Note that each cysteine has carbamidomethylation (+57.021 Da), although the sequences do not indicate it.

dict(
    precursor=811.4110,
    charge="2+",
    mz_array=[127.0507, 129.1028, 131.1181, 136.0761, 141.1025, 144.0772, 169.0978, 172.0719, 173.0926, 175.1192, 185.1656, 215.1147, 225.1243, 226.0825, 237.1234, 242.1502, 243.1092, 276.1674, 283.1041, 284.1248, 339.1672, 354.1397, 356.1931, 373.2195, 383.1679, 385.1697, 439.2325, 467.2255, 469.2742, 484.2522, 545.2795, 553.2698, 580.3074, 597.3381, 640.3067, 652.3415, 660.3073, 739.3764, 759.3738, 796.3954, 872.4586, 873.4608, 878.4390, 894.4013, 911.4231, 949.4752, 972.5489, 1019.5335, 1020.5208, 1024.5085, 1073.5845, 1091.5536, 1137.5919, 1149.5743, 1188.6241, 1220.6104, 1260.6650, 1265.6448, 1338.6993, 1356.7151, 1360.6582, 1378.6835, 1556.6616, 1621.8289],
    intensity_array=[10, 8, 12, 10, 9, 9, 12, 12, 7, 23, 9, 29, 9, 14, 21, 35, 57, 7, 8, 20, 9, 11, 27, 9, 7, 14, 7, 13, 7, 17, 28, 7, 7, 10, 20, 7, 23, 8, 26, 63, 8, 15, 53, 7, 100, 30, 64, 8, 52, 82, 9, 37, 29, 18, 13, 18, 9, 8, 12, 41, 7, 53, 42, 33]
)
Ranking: {"TATSGLAAAPESLYNR": "90%"}
Mods: none; Monoisotopic mass: 1620.8107 Da; Bond coverage: 7 of 15; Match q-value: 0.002; Protein match: Protein farnesyltransferase subunit beta (SMACR_07927, A0A8S8ZSZ3); Location: 428-443; Taxon: Sordaria macrospora; Order not fixed by the main ion series: T1-A2, T3-L6, P10-E11, S12-N15
Ions assigned: y1+ at 175.1192, y5+ at 652.3415, y7+ at 878.4390, y8+ at 949.4752, y9+ at 1020.5208, y10+ at 1091.5536, b2+ at 173.0926, precursor+ at 1621.8289, imm Y at 136.0761

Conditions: The sample is from Sordaria macrospora. Proteins were subjected to digestion with trypsin. Measured on Q Exactive HF. These are deconvoluted peaks, so an ion of higher charge, the precursor included, can appear at its 1+ m/z.